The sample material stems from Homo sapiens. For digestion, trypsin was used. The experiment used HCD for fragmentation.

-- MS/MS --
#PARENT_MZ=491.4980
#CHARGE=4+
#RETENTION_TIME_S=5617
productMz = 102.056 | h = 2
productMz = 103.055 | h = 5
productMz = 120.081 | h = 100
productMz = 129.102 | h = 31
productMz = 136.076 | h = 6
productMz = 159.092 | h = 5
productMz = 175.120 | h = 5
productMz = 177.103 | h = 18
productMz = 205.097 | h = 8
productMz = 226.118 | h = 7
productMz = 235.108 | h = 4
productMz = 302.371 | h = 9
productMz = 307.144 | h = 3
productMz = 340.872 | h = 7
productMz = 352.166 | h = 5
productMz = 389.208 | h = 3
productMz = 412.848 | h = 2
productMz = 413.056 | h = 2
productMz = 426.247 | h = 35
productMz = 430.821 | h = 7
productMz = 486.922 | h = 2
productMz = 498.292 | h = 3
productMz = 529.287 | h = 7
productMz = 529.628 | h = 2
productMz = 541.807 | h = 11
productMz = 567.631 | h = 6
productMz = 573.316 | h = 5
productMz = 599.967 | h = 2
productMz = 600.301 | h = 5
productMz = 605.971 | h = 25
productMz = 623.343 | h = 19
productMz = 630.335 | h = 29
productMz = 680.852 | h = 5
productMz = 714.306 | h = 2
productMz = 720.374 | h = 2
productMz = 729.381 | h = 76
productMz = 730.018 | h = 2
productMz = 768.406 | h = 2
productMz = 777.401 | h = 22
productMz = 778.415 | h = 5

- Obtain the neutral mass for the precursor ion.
  Taking the proton mass 1.00728 off the m/z and then multiplying by 4 gives 1961.963 Da.

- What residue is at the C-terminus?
  R, arginine.

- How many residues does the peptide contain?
  Peptide length = 15 residues.

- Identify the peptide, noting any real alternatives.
  1. FDDKPDYSYLRQLFR | high, 99%

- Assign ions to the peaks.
  120.08: immonium F | 136.08: immonium Y | 175.12: y1+ | 235.11: a2+ | 498.29: y7++ | 529.29: y12+++ | 541.81: y8++ | 567.63: y13+++ | 605.97: y14+++ | 623.34: y9++ | 680.85: y10++ | 720.37: y11-H2O++ | 729.38: y11++

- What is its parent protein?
  Casein kinase I isoform delta (CSNK1D, P48730), residues 260 to 274 (other genes whose proteins hold it: 1).

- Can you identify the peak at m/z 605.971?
  The signal at m/z 605.971 is annotated y14+++: the last 14 residues (DDKPDYSYLRQLFR), charge 3+.

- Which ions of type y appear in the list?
  y1, y7, y8, y9, y10, y11, y12, y13 and y14.

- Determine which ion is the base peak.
  The peak at m/z 120.081 is the ion immonium F, which here means the immonium ion of phenylalanine.